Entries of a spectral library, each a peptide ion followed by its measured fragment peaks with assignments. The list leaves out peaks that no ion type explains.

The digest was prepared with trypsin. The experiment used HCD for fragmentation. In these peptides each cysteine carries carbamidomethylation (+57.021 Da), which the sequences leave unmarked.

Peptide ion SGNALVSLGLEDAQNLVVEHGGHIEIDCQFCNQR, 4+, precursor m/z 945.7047
<pre>
173.128,25% "int SL-28"
201.123,24% "int SL"
228.134,39% "int NL"
258.144,34% "int SLG"
259.103,54% "b3"
330.140,96% "b4"
415.230,36% "a5"
426.198,66% "b5-17"
443.225,84% "b5"
525.266,27% "b6-17"
542.293,40% "b6"
935.905,39% "y15^2"
1000.430,39% "y16^2"
1012.407,63% "y7"
1013.466,33% "y26^3"
1013.800,73% "y26^3 isotope"
1049.961,78% "y17^2"
1080.170,36% "y28^3"
1099.495,82% "y18^2"
1127.434,50% "y8"
1156.039,57% "y19^2"
1213.058,64% "y20^2"
1240.517,33% "y9"
1268.577,27% "y21-17^2"
1277.088,49% "y21^2"
1312.604,38% "y22^2"
1313.107,70% "y22^2 isotope"
1369.560,51% "y10"
1370.120,90% "y23^2"
1426.132,35% "y24-17^2"
1434.640,100% "y24^2"
1519.693,55% "y26^2"
</pre>
Posterior probability: 99%